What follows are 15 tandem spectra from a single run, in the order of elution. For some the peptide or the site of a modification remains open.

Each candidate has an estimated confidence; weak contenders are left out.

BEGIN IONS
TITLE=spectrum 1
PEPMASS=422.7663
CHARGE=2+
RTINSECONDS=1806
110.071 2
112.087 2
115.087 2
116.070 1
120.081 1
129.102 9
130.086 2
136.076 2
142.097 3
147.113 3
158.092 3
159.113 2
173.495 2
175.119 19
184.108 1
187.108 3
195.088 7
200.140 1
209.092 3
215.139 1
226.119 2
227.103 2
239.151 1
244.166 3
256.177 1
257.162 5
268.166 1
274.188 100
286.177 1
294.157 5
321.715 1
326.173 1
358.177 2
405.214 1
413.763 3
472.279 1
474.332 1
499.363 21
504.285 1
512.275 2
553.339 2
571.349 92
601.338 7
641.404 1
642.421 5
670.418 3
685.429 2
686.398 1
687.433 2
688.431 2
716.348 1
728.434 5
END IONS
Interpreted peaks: none
First choice: no reliable match
Precursor neutral mass: 843.518 Da

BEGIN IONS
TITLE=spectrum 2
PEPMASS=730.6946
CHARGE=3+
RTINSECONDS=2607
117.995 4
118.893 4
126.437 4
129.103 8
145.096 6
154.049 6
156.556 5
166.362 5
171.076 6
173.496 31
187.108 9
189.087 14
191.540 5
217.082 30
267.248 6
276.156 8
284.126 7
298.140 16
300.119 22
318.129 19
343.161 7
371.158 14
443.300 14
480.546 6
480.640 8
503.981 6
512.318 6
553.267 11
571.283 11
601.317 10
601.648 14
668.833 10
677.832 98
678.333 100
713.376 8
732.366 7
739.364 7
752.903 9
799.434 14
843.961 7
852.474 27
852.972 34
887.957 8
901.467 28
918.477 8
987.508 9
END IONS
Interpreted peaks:
* 443.300 = y4
* 752.903 = y14²⁺
* 901.467 = y17²⁺
* 987.508 = y19²⁺
* 217.082 = b2
* 318.129 = b3
* 129.103 = y1-H2O
* 512.318 = y5-H3PO4
* 852.474 = y17-H3PO4²⁺
* 300.119 = b3-H2O
* 371.158 = b4-H2O
* 189.087 = a2
* 298.140 = internal PAE
* 852.972 = y17-H3PO4²⁺ isotope
First choice: SETAPAETATPAPVEKS[Phospho]PAKK 0.90
Matched intensity: 36% | Protein: Histone H1.5 (H1-5, P16401) | Precursor neutral mass: 2189.062 Da

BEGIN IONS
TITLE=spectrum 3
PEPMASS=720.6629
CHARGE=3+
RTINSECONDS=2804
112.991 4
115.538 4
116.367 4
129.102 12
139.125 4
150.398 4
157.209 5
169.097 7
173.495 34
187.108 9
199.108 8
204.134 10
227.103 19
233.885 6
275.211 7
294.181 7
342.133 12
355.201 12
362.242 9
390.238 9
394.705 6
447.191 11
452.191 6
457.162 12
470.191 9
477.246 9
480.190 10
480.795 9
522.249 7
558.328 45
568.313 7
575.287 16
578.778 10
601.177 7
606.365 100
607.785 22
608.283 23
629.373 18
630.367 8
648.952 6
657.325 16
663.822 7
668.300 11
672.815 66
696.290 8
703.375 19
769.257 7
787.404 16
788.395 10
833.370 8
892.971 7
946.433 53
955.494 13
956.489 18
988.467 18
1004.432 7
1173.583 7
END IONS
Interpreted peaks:
* 204.134 = y2
* 390.238 = y3
* 558.328 = y5
* 629.373 = y6
* 988.467 = y9
* 607.785 = y11²⁺
* 477.246 = b4
* 946.433 = b9
* 522.249 = b10²⁺
* 129.102 = y1-H2O
* 187.108 = y2-NH3
* 833.370 = y16-H2O²⁺
* 342.133 = internal PED
* 355.201 = internal PAK[Carboxymethyl]
* 457.162 = internal PEDD
* 470.191 = internal PEGGE
* 608.283 = y11²⁺ isotope
First choice: LPEHPEGGEPEDDEAPAK[Carboxymethyl]GK 0.40; else other 0.60
Precursor neutral mass: 2158.967 Da

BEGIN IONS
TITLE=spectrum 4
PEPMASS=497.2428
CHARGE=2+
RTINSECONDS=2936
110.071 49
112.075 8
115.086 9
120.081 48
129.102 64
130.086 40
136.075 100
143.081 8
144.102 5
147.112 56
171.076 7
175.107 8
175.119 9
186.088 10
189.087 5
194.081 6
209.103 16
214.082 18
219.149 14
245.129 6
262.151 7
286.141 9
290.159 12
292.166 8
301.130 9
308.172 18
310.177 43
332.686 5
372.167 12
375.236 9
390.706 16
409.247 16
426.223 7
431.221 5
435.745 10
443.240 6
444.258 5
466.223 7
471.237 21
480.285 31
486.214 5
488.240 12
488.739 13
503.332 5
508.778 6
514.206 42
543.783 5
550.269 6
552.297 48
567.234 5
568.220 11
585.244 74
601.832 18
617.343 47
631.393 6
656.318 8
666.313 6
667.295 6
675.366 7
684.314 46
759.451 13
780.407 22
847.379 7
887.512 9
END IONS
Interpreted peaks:
* 147.112 = y1
* 310.177 = y2
* 409.247 = y3
* 480.285 = y4
* 617.343 = y5
* 780.407 = y6
* 390.706 = y6²⁺
* 426.223 = y7²⁺
* 214.082 = b2
* 514.206 = b4
* 585.244 = b5
* 684.314 = b6
* 847.379 = b7
* 129.102 = y1-H2O
* 130.086 = y1-NH3
* 292.166 = y2-H2O
* 567.234 = b5-H2O
* 568.220 = b5-NH3
* 186.088 = a2
* 486.214 = a4
* 656.318 = a6
* 488.240 = p-H2O²⁺
* 209.103 = internal HA
* 301.130 = internal YH
* 308.172 = internal HAV
* 372.167 = internal AYH
* 471.237 = internal YHAV
* 110.071 = Imm-H
* 136.075 = Imm-Y
* 488.739 = p-H2O²⁺ isotope
First choice: [Formyl]-NAYHAVYK 0.85; else other 0.15
Matched intensity: 70% | Protein: Nck-associated protein 1 (NCKAP1, Q9Y2A7) | Precursor neutral mass: 992.471 Da

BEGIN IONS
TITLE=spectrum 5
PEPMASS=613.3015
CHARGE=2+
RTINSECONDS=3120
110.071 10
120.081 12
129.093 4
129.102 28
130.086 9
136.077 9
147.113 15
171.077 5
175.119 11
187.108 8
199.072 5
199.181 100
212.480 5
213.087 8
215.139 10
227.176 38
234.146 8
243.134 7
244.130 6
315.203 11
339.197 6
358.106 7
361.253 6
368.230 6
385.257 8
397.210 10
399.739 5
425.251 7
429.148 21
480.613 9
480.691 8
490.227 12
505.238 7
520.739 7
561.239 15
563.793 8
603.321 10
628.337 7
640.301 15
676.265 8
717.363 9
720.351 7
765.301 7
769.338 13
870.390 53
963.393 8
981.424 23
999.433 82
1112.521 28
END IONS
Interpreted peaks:
* 147.113 = y1
* 234.146 = y2
* 397.210 = y3
* 640.301 = y5
* 769.338 = y6
* 870.390 = y7
* 999.433 = y8
* 1112.521 = y9
* 227.176 = b2
* 129.102 = y1-H2O
* 130.086 = y1-NH3
* 981.424 = y8-H2O
* 199.181 = a2
* 215.139 = internal LE-CO
* 243.134 = internal LE
* 136.077 = Imm-Y
First choice: ILETENEYSK 0.99
Matched intensity: 62% | Protein: Rho guanine nucleotide exchange factor 7 (ARHGEF7, Q14155) | Precursor neutral mass: 1224.588 Da

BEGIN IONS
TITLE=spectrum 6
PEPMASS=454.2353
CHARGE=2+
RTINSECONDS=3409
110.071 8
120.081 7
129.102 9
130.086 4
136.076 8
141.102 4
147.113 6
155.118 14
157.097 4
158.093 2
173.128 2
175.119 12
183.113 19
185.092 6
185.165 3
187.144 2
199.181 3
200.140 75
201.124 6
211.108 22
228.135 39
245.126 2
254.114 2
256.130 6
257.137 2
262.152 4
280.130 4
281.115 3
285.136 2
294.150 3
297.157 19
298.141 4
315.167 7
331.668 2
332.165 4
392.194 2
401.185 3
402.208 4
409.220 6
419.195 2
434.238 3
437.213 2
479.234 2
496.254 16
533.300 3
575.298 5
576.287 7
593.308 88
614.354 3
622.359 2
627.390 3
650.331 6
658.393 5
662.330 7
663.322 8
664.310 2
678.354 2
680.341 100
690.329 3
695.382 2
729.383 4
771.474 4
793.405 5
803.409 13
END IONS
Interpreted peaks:
* 175.119 = y1
* 262.152 = y2
* 409.220 = y3
* 496.254 = y4
* 593.308 = y5
* 297.157 = y5²⁺
* 680.341 = y6
* 228.135 = b2
* 315.167 = b3
* 158.093 = y1-NH3
* 245.126 = y2-NH3
* 392.194 = y3-NH3
* 575.298 = y5-H2O
* 662.330 = y6-H2O
* 331.668 = y6-H2O²⁺
* 211.108 = b2-NH3
* 298.141 = b3-NH3
* 200.140 = a2
* 157.097 = internal SP-CO
* 173.128 = internal LS-CO
* 183.113 = internal LS-H2O
* 185.092 = internal SP
* 201.124 = internal LS
* 419.195 = internal SPSF
* 120.081 = Imm-F
First choice: NLSPSFSR 0.99
Matched intensity: 72% | Protein: Lysine-rich nucleolar protein 1 (KNOP1, Q1ED39) | Precursor neutral mass: 906.456 Da

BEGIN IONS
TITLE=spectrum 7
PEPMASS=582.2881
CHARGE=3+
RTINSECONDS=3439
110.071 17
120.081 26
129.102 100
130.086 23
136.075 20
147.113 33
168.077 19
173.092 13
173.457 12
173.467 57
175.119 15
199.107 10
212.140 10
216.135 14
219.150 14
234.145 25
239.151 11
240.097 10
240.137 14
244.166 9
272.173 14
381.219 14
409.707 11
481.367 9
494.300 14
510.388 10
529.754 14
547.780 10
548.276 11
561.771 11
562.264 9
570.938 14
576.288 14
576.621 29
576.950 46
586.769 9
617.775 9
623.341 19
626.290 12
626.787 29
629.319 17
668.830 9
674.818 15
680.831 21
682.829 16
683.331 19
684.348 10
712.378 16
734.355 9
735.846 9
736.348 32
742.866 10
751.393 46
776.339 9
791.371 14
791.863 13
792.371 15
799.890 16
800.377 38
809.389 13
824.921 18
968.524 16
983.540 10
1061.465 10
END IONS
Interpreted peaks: none
First choice: none found
Precursor neutral mass: 1743.842 Da

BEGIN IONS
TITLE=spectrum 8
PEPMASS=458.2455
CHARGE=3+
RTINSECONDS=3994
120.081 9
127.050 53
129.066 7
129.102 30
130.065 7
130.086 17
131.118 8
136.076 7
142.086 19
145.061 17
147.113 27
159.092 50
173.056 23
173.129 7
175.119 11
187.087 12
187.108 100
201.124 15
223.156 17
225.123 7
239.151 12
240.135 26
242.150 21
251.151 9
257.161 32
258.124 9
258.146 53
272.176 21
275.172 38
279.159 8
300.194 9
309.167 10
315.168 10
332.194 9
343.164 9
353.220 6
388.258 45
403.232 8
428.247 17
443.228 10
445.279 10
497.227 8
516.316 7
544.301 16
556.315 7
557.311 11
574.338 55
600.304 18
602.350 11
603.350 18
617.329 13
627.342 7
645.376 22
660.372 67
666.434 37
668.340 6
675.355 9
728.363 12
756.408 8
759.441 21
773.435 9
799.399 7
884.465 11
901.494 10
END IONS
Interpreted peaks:
* 147.113 = y1
* 275.172 = y2
* 388.258 = y3
* 574.338 = y4
* 645.376 = y5
* 773.435 = y6
* 901.494 = y7
* 544.301 = y8²⁺
* 173.056 = b2
* 600.304 = b5
* 728.363 = b6
* 799.399 = b7
* 129.102 = y1-H2O
* 130.086 = y1-NH3
* 257.161 = y2-H2O
* 557.311 = y4-NH3
* 279.159 = y4-NH3²⁺
* 756.408 = y6-NH3
* 884.465 = y7-NH3
* 145.061 = a2
* 258.146 = a3
* 443.228 = internal K[Carboxymethyl]QQ
* 556.315 = internal IK[Carboxymethyl]QQ
* 159.092 = Imm-W
First choice: GDIK[Carboxymethyl]QQAWIQK 0.75; else other 0.25
Precursor neutral mass: 1371.715 Da

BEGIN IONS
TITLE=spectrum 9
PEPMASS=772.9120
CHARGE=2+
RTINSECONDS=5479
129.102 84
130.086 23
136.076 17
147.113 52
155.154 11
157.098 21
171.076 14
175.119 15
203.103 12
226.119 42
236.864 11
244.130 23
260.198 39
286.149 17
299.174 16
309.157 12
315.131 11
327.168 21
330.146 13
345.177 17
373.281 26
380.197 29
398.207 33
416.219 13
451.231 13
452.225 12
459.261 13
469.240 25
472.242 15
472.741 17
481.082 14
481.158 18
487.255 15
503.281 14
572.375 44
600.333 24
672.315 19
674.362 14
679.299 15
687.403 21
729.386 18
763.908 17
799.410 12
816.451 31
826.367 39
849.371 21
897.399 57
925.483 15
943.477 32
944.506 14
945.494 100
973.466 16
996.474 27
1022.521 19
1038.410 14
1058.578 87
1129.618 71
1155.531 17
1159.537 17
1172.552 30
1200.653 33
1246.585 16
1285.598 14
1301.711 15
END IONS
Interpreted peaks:
* 147.113 = y1
* 260.198 = y2
* 373.281 = y3
* 572.375 = y5
* 687.403 = y6
* 816.451 = y7
* 945.494 = y8
* 1058.578 = y9
* 1129.618 = y10
* 1200.653 = y11
* 1301.711 = y12
* 157.098 = b1
* 244.130 = b2
* 345.177 = b3
* 416.219 = b4
* 487.255 = b5
* 600.333 = b6
* 729.386 = b7
* 973.466 = b9
* 1172.552 = b11
* 130.086 = y1-NH3
* 799.410 = y7-NH3
* 226.119 = b2-H2O
* 327.168 = b3-H2O
* 398.207 = b4-H2O
* 469.240 = b5-H2O
* 1155.531 = b11-NH3
* 129.102 = a1
* 459.261 = a5
* 763.908 = p-H2O²⁺
* 315.131 = internal DAQ
First choice: [Formyl]-KSTAALEEDAQILK 0.85; else other 0.15
Matched intensity: 62% | Precursor neutral mass: 1543.809 Da

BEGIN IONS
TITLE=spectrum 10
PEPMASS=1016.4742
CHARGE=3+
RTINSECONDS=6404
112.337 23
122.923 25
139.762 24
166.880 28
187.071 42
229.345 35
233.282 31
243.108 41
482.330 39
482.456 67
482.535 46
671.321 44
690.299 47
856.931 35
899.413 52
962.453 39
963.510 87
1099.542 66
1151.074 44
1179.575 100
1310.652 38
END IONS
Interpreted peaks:
* 671.321 = y6
* 899.413 = y8
* 1099.542 = y10
* 1151.074 = y21²⁺
* 1179.575 = y22²⁺
* 187.071 = b2
First choice: DANQNFGPSYNQGQTVNLSLDLTHNN[Deamidated]GK 0.50; else DANQNFGPSYNQGQTVNLSLDLTHN[Deamidated]NGK 0.10; else other 0.40
Too few site-determining ions to place the modification firmly.
Precursor neutral mass: 3046.401 Da

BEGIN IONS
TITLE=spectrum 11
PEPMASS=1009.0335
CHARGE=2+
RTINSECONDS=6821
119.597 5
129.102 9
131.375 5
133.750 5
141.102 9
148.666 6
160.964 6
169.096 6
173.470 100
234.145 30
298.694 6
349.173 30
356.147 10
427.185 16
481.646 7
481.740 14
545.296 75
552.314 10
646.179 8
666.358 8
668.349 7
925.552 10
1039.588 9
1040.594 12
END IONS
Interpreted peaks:
* 234.145 = y2
* 349.173 = y3
* 545.296 = y5
* 925.552 = y9
* 1039.588 = y10
* 169.096 = b2
* 427.185 = b4
* 129.102 = y1-H2O
* 141.102 = a2
* 356.147 = internal PEE
* 552.314 = internal PNIQV
* 666.358 = internal PNIQVN
* 1040.594 = y10 isotope
First choice: APEEPNIQVNPLGIPVN[Deamidated]SK 0.90
Matched intensity: 58% | Protein: Cell surface glycoprotein MUC18 (MCAM, P43121) | Precursor neutral mass: 2016.052 Da

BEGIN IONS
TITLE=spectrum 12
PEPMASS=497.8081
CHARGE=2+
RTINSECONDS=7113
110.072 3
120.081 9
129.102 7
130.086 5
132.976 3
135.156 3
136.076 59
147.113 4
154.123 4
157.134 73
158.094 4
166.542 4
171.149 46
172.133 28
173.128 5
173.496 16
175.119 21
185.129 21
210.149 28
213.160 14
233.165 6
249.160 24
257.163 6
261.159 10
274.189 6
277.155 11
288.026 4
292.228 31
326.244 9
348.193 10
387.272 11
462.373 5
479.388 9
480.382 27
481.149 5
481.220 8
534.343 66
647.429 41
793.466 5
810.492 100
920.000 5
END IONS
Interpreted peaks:
* 175.119 = y1
* 274.189 = y2
* 387.272 = y3
* 534.343 = y4
* 647.429 = y5
* 810.492 = y6
* 185.129 = b2
* 348.193 = b3
* 158.094 = y1-NH3
* 257.163 = y2-NH3
* 793.466 = y6-NH3
* 157.134 = a2
* 213.160 = internal LV
* 233.165 = internal LF-CO
* 249.160 = internal IY-CO
* 261.159 = internal LF
* 277.155 = internal IY
* 120.081 = Imm-F
* 136.076 = Imm-Y
First choice: AIYLFLVR 0.99
Matched intensity: 66% | Protein: Roundabout homolog 1 (ROBO1, Q9Y6N7) | Precursor neutral mass: 993.602 Da

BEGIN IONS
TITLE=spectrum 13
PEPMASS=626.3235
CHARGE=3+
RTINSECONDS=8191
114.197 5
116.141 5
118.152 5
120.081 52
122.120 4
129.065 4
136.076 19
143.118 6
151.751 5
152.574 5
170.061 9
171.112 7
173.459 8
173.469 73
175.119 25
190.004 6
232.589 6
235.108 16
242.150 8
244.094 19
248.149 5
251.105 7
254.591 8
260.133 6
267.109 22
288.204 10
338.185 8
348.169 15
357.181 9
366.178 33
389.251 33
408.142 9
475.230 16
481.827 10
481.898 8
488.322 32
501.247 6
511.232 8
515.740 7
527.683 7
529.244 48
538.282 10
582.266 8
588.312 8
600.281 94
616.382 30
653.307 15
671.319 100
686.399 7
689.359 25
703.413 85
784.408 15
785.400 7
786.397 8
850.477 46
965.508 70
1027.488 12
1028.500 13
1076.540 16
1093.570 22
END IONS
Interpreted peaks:
* 175.119 = y1
* 288.204 = y2
* 389.251 = y3
* 488.322 = y4
* 616.382 = y5
* 703.413 = y6
* 850.477 = y7
* 965.508 = y8
* 1093.570 = y9
* 267.109 = b2
* 366.178 = b3
* 529.244 = b4
* 600.281 = b5
* 671.319 = b6
* 784.408 = b7
* 1027.488 = b9
* 1076.540 = y9-NH3
* 538.282 = y9-H2O²⁺
* 348.169 = b3-H2O
* 511.232 = b4-H2O
* 582.266 = b5-H2O
* 653.307 = b6-H2O
* 338.185 = a3
* 501.247 = a4
* 235.108 = internal YA
* 242.150 = internal LQ
* 244.094 = internal QD
* 357.181 = internal LQD
* 120.081 = Imm-F
* 136.076 = Imm-Y
* 1028.500 = b9 isotope
First choice: [Formyl]-HTVYAALQDFSQVTLR 0.85; else other 0.15
Matched intensity: 76% | Protein: Cytoplasmic FMR1-interacting protein 1 (CYFIP1, Q7L576) | Precursor neutral mass: 1875.949 Da

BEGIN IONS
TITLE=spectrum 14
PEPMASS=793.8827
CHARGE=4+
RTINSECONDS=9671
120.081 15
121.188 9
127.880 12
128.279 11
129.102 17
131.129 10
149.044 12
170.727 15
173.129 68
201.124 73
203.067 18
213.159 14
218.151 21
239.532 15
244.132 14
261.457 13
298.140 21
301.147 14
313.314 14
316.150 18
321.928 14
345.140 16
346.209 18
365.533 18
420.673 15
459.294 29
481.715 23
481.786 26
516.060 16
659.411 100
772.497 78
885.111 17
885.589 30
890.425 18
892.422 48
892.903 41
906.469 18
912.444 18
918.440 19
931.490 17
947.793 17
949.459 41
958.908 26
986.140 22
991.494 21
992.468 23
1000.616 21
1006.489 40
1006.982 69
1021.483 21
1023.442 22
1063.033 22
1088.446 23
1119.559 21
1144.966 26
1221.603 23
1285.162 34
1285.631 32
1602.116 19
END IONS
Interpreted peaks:
* 218.151 = y2
* 346.209 = y3
* 459.294 = y4
* 659.411 = y6
* 772.497 = y7
* 885.589 = y8
* 1000.616 = y9
* 892.422 = y16²⁺
* 1006.489 = y18²⁺
* 1063.033 = y19²⁺
* 1119.559 = y20²⁺
* 201.124 = b2
* 316.150 = b3
* 129.102 = y1-H2O
* 298.140 = b3-H2O
* 173.129 = a2
* 203.067 = internal SD
* 345.140 = internal TGAD
* 1006.982 = y18²⁺ isotope
First choice: LSDSTTGADSLLDISSEADQQDLLSLLQAK plus a calcium ion in place of two protons (+37.947 Da), site not determined 0.40; else other 0.60
Precursor neutral mass: 3171.502 Da

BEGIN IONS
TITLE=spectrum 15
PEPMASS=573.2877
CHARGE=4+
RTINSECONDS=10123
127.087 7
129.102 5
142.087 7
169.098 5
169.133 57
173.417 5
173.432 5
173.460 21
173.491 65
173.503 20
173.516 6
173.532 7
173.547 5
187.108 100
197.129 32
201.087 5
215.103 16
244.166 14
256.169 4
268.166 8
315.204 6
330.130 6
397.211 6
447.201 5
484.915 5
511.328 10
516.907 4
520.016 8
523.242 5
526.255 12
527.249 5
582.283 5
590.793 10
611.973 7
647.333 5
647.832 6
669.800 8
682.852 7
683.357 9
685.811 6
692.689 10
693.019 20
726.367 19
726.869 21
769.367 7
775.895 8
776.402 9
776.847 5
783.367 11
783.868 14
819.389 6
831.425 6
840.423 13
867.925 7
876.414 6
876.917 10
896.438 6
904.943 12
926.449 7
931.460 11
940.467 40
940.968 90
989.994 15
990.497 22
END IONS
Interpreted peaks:
* 244.166 = y2
* 315.204 = y3
* 511.328 = y5
* 256.169 = y5²⁺
* 590.793 = y11²⁺
* 647.333 = y12²⁺
* 682.852 = y13²⁺
* 726.367 = y14²⁺
* 775.895 = y15²⁺
* 840.423 = y16²⁺
* 904.943 = y17²⁺
* 940.467 = y18²⁺
* 989.994 = y19²⁺
* 215.103 = b2
* 926.449 = b9
* 129.102 = y1-H2O
* 582.283 = y11-NH3²⁺
* 831.425 = y16-H2O²⁺
* 896.438 = y17-NH3²⁺
* 931.460 = y18-H2O²⁺
* 187.108 = a2
* 268.166 = internal PVA
* 330.130 = internal AEE
* 397.211 = internal PVAE
* 526.255 = internal PVAEE
* 647.832 = y12²⁺ isotope
* 683.357 = y13²⁺ isotope
* 726.869 = y14²⁺ isotope
* 776.402 = y15²⁺ isotope
* 940.968 = y18²⁺ isotope
* 990.497 = y19²⁺ isotope
First choice: DVPVAEEVSALFAGELNPVAPK, carrying a calcium ion in place of two protons (+37.947 Da) at an undetermined site 0.90
Protein: AP-3 complex subunit delta-1 (AP3D1, O14617) | Precursor neutral mass: 2289.122 Da

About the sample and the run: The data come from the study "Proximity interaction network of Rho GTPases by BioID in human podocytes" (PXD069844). The sample comes from Homo sapiens. BioID proximity labelling in immortalized human podocytes with BirA-tagged RhoA, Rac1 and Cdc42 baits. Baits cover wild-type, nucleotide-free and constitutively active forms to map interactors of each nucleotide state. Sample conditions: material: immortalized podocytes, streptavidin pulldown; treatment: BioID bait Rac1; genotype: nucleotide-free mutant. The enzyme used for digestion was trypsin. The spectra were recorded on Orbitrap Fusion.